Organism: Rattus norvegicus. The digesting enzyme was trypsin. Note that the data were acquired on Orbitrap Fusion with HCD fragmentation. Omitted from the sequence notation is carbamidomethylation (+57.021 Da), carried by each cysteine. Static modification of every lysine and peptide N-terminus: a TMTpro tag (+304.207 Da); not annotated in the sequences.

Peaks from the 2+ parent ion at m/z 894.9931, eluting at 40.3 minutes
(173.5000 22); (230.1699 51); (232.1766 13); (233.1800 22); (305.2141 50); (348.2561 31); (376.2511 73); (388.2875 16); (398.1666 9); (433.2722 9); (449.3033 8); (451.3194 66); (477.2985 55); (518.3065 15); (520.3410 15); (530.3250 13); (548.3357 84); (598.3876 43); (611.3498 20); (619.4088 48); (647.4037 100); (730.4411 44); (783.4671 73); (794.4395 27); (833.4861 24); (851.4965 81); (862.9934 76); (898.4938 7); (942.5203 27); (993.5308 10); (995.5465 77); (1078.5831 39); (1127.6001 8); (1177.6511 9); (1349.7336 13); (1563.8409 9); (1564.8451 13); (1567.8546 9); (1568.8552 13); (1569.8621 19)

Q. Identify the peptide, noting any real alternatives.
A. ATAVM[Oxidation]PDGQFK
Probability: 99%
Other possibilities: none close

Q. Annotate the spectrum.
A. 451.3194 is y1+, 598.3876 is y2+, 783.4671 is y4+, 898.4938 is y5+, 995.5465 is y6+, 376.2511 is b1+, 477.2985 is b2+, 548.3357 is b3+, 647.4037 is b4+, 794.4395 is b5+, 1078.5831 is y7-CH4SO+, 1177.6511 is y8-CH4SO+, 1349.7336 is y10-CH4SO+, 530.3250 is b3-H2O+, 730.4411 is b5-CH4SO+, 942.5203 is b7-CH4SO+, 1127.6001 is b9-CH4SO+, 348.2561 is a1+, 449.3033 is a2+, 520.3410 is a3+, 619.4088 is a4+, 862.9934 is p-CH4SO++, 398.1666 is internal-PDGQ, 305.2141 is tag ion

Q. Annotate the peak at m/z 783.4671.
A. The ion at m/z 783.4671 is y4+, corresponding to the last 4 residues (GQFK), charge 1+.

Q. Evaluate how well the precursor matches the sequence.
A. Theoretical m/z = 894.9941, thus error = -1.1 ppm.

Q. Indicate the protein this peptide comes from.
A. Peroxiredoxin-1 (Prdx1, Q63716), residues 17 to 27 (not unique: other genes encoding it, 1).